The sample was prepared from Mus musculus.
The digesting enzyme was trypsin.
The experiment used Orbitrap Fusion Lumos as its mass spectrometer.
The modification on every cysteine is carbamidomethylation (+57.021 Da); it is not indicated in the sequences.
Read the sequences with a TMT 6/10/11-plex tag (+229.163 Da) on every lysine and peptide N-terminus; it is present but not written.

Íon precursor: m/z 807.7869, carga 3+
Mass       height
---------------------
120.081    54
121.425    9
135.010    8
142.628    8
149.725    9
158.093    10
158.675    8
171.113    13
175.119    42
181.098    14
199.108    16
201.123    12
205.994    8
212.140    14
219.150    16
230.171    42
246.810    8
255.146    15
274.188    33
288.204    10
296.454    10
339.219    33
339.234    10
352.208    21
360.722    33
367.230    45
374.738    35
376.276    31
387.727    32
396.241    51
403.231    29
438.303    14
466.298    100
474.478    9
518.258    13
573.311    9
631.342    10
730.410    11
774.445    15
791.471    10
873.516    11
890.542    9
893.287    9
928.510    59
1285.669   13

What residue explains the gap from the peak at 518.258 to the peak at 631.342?
That is a gap of 113.084, so it matches leucine or isoleucine (L/I) (residue mass 113.084).

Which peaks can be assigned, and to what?
175.119 (y1 +R) | 274.188 (y2 +V) | 403.231 (y3 +E) | 518.258 (y4 +D) | 631.342 (y5 +I) | 730.410 (y6 +V) | 928.510 (y8 +PT) | 1285.669 (y11 +DLE) | 367.230 (b1 +H) | 466.298 (b2 +V) | 360.722 (b4²⁺ +PR(+0.98)) | 791.471 (b5 +A) | 396.241 (b5²⁺) | 890.542 (b6 +V) | 158.093 (y1-NH3) | 352.208 (b4-NH3²⁺) | 774.445 (b5-NH3) | 387.727 (b5-NH3²⁺) | 873.516 (b6-NH3) | 339.234 (a1) | 438.303 (a2) | 171.113 (internal-AV) | 181.098 (internal-PT-H2O) | 199.108 (internal-PT) | 201.123 (internal-TV) | 255.146 (internal-PR(+0.98)) | 120.081 (F immonium) | 230.171 (intact tag)

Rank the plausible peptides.
HVPR(+0.98)AVFVDLEPTVIDEVR (prob. 0.90)

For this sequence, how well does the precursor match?
The calculated m/z equals 807.7828; accordingly, the error equals +5.0 ppm.